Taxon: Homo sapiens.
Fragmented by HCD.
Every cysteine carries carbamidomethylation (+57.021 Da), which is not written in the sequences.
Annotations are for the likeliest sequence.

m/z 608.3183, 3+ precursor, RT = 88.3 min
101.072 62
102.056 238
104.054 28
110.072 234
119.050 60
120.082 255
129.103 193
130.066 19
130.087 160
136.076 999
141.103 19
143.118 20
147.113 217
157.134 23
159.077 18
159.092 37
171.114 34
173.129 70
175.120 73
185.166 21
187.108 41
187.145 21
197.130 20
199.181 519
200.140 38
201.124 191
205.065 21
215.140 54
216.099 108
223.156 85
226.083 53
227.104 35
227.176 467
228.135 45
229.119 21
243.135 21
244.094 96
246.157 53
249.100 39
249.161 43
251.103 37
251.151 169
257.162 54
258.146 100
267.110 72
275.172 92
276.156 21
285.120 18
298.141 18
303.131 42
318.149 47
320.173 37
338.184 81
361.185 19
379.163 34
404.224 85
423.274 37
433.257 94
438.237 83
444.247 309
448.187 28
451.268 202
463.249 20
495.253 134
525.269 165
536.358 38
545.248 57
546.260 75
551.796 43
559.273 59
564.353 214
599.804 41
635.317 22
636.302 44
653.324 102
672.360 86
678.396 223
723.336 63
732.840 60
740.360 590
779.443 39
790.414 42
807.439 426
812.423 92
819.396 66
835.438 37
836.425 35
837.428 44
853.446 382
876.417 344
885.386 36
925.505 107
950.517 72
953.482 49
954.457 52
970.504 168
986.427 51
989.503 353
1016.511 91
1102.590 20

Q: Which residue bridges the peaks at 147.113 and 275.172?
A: Peak-to-peak difference 128.059; matches glutamine (Q), residue mass 128.059.

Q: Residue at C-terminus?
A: Lysine [K].

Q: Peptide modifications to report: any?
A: No reportable modification.

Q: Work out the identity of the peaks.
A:
101.07  imm(Q)
102.06  imm(E)
110.07  imm(H)
129.10  y1-H2O
130.09  y1-NH3
136.08  imm(Y)
147.11  y1
173.13  internal-LS-CO
200.14  internal-IN-CO
201.12  internal-LS
216.10  internal-SQ
223.16  a2
226.08  internal-NE-H2O
228.14  internal-IN
244.09  internal-NE
251.10  internal-SY
251.15  b2
257.16  y2-H2O
258.15  y2-NH3
275.17  y2
285.12  internal-SQS-H2O
303.13  internal-SQS
320.17  b3-H2O
338.18  b3
379.16  internal-QSY
404.22  b7 2+
423.27  a4
433.26  b4-H2O
438.24  y3
451.27  b4
525.27  y4
536.36  a5
564.35  b5
635.32  y5-H2O
636.30  y5-NH3
653.32  y5
678.40  b6
723.34  y6-NH3
740.36  y6
779.44  a7
790.41  b7-NH3
807.44  b7
835.44  y7-H2O
836.43  y7-NH3
853.45  y7
953.48  b8-NH3
970.50  b8
1016.51  y8

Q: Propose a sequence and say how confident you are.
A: HLSIINEYLSQSYQK (0.99)
Likely interfering peptide: ILLGM[+15.9949]LDPAEK, 2+, precursor 608.34. Ions: b2 227.18, y2 276.16, y4 444.25, y5 559.27, y6 672.36, y7 819.40, y8 876.42, y9 989.50, y10 1102.59